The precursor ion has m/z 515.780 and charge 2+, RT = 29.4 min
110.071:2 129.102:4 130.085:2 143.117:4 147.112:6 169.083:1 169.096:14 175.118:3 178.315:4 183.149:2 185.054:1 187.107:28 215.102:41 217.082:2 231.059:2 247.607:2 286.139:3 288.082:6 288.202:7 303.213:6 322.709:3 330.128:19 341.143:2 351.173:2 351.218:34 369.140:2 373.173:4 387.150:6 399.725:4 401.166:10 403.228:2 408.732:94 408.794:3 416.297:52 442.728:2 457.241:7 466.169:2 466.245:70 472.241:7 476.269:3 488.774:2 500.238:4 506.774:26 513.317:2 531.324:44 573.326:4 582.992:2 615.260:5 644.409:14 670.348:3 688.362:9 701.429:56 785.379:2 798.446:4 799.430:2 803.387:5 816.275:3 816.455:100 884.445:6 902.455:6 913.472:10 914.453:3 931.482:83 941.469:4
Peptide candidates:
1. VDDGLDIRK, almost certain
Formula: C43H75N13O16
Cleavages seen: 8 of 8
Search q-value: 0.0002
Assignments:
| m/z | ion |
|---|---|
| 816.455 | y7 |
| 408.732 | y7++ |
| 931.482 | y8 |
| 466.245 | y8++ |
| 701.429 | y6 |
| 416.297 | y3 |
| 531.324 | y4 |
| 215.102 | b2 |
| 351.218 | y6++ |
| 187.107 | a2 |
| 506.774 | precursor-H2O++ |
| 330.128 | b3 |
| 644.409 | y5 |
| 401.166 | int(DDGL) |
| 913.472 | y8-H2O |
| 472.241 | a5 |
| 457.241 | y8-H2O++ |
| 303.213 | y2 |
| 387.150 | b4 |
| 147.112 | y1 |
| 288.082 | int(DDG) |
| 884.445 | b8 |
| 615.260 | b6 |
| 798.446 | y7-H2O |
| 129.102 | y1-H2O |
| 500.238 | b5 |
| 399.725 | y7-H2O++ |
| 286.139 | int(DGL) |
| 322.709 | y5++ |
| 914.453 | y8-NH3 |
| 231.059 | int(DD) |
| 799.430 | y7-NH3 |
| 513.317 | y4-H2O |
| 369.140 | b4-H2O |
| 442.728 | b8++ |
| 130.085 | y1-NH3 |

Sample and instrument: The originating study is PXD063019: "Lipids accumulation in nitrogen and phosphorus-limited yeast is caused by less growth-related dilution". Species listed for the study: Yarrowia lipolytica and Rhodotorula toruloides. Protease for the digest: trypsin. Frag. method: HCD.